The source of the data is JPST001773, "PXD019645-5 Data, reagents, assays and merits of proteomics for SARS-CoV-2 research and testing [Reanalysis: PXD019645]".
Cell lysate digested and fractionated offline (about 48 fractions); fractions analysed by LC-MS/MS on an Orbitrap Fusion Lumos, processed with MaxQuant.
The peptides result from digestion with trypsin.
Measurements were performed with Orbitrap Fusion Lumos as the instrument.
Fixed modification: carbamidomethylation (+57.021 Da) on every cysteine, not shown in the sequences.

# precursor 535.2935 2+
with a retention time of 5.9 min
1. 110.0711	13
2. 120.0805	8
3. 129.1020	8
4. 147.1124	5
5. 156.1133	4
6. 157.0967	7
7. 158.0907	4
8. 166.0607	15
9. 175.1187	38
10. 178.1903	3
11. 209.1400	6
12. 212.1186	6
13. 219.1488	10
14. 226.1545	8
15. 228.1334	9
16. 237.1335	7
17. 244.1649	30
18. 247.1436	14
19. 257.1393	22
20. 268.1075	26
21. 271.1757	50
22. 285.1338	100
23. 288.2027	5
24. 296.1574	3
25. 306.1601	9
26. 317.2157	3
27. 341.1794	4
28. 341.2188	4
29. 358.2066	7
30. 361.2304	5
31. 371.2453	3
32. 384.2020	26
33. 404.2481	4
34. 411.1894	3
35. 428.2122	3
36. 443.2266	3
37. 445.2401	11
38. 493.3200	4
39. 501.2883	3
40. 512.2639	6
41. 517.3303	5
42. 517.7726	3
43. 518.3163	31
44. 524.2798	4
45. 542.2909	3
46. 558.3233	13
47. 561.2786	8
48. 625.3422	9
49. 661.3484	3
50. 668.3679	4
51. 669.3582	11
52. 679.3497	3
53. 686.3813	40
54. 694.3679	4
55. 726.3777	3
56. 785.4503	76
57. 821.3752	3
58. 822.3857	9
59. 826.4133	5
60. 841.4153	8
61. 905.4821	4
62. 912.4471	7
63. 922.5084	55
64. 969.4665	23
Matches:
  FHVQLSNPK [99%]
Mods: none | Calculated monoisotopic mass: 1068.5716 Da | Error: +0.8 ppm | Matched intensity: 60% | Backbone bonds with an ion: 8 of 8 | Precursor neutral mass: 1068.572 Da
Assignments:
1. 110.0711	13 <imm(H)>
2. 120.0805	8 <imm(F)>
3. 129.1020	8 <y1-H2O>
4. 147.1124	5 <y1>
5. 156.1133	4 <?>
6. 157.0967	7 <?>
7. 158.0907	4 <?>
8. 166.0607	15 <?>
9. 175.1187	38 <?>
10. 178.1903	3 <?>
11. 209.1400	6 <internal-HV-CO>
12. 212.1186	6 <?>
13. 219.1488	10 <?>
14. 226.1545	8 <y2-H2O>
15. 228.1334	9 <internal-VQ>
16. 237.1335	7 <internal-HV>
17. 244.1649	30 <y2>
18. 247.1436	14 <?>
19. 257.1393	22 <a2>
20. 268.1075	26 <?>
21. 271.1757	50 <?>
22. 285.1338	100 <b2>
23. 288.2027	5 <?>
24. 296.1574	3 <?>
25. 306.1601	9 <?>
26. 317.2157	3 <?>
27. 341.1794	4 <y3-NH3>
28. 341.2188	4 <internal-VQL>
29. 358.2066	7 <y3>
30. 361.2304	5 <?>
31. 371.2453	3 <?>
32. 384.2020	26 <b3>
33. 404.2481	4 <?>
34. 411.1894	3 <?>
35. 428.2122	3 <y4-NH3>
36. 443.2266	3 <internal-QLSN>
37. 445.2401	11 <y4>
38. 493.3200	4 <?>
39. 501.2883	3 <?>
40. 512.2639	6 <b4>
41. 517.3303	5 <?>
42. 517.7726	3 <?>
43. 518.3163	31 <?>
44. 524.2798	4 <?>
45. 542.2909	3 <?>
46. 558.3233	13 <y5>
47. 561.2786	8 <?>
48. 625.3422	9 <b5>
49. 661.3484	3 <?>
50. 668.3679	4 <y6-H2O>
51. 669.3582	11 <y6-NH3>
52. 679.3497	3 <?>
53. 686.3813	40 <y6>
54. 694.3679	4 <b6-H2O>
55. 726.3777	3 <?>
56. 785.4503	76 <y7>
57. 821.3752	3 <?>
58. 822.3857	9 <?>
59. 826.4133	5 <b7>
60. 841.4153	8 <?>
61. 905.4821	4 <y8-NH3>
62. 912.4471	7 <?>
63. 922.5084	55 <y8>
64. 969.4665	23 <?>